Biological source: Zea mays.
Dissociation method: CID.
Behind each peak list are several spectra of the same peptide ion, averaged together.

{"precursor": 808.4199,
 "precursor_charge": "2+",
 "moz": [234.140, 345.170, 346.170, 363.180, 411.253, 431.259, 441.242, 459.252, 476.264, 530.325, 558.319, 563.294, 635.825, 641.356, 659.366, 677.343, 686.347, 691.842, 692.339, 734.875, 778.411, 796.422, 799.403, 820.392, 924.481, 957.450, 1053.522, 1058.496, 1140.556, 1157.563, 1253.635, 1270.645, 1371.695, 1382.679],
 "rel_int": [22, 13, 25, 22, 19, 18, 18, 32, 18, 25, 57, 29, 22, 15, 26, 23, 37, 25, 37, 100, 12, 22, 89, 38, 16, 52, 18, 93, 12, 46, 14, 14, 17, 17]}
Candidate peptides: {"FPTLVTHQESLESK": "very high, 99%"}
Modifications: none; Share of listed intensity explained: 100%; Cleavages seen: 12 of 13; Order taken from the database: S13-K14
Labelled peaks: 234.140 y2, 345.170 y3-H2O, 346.170 b3, 363.180 y3, 411.253 PTLV internal, 431.259 a4, 441.242 b4-H2O, 459.252 b4, 476.264 y4, 530.325 a5, 558.319 b5, 563.294 y5, 635.825 y11^2, 641.356 b6-H2O, 659.366 b6, 677.343 y12-H2O^2, 686.347 y12^2, 691.842 b12^2, 692.339 y6, 734.875 y13^2, 778.411 b7-H2O, 796.422 b7, 799.403 p-H2O^2, 820.392 y7, 924.481 b8, 957.450 y8, 1053.522 b9, 1058.496 y9, 1140.556 b10, 1157.563 y10, 1253.635 b11, 1270.645 y11, 1371.695 y12, 1382.679 b12